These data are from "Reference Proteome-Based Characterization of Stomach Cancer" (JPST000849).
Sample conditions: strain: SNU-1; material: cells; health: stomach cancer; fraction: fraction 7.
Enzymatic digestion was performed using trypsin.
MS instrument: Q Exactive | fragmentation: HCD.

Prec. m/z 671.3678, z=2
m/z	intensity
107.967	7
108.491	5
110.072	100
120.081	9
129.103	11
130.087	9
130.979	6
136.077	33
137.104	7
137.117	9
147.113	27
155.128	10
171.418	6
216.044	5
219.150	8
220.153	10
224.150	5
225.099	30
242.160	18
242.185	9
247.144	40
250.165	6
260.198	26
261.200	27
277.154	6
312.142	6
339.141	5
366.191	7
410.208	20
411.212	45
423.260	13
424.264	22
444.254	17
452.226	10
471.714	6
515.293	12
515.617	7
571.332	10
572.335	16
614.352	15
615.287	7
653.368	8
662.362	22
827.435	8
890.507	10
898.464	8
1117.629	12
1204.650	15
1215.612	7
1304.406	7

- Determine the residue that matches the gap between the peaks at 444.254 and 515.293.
  The gap is 71.039, which matches alanine (A), residue mass 71.037.

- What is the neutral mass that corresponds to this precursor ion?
  Mass (neutral) 1340.721 Da, computed as (m/z − 1.00728) × 2.

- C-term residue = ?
  K, that is, lysine.

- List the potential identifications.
  1. HSNLYLVATTSK[Label:13C(6)15N(2)] (99%)

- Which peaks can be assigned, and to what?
  110.07 = imm H | 136.08 = imm Y | 137.12 = y(1)-H2O | 155.13 = y(1) | 224.15 = y(2)-H2O | 225.10 = b(2) | 242.16 = y(2) | 277.15 = internal LY | 339.14 = b(3) | 444.25 = y(4) | 452.23 = b(4) | 515.29 = y(5) | 614.35 = y(6) | 615.29 = b(5) | 662.36 = p-H2O++ | 827.44 = b(7) | 890.51 = y(8) | 898.46 = b(8) | 1117.63 = y(10) | 1204.65 = y(11)

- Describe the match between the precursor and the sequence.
  Against the calculated m/z of 671.3663, the error is +2.3 ppm.

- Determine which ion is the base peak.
  m/z 110.072: imm H, the immonium ion of histidine.

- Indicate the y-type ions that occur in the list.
  y1, y2, y4, y5, y6, y8, y10 and y11.

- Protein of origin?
  AP-1 complex subunit mu-2 (AP1M2, Q9Y6Q5), residues 62 to 73.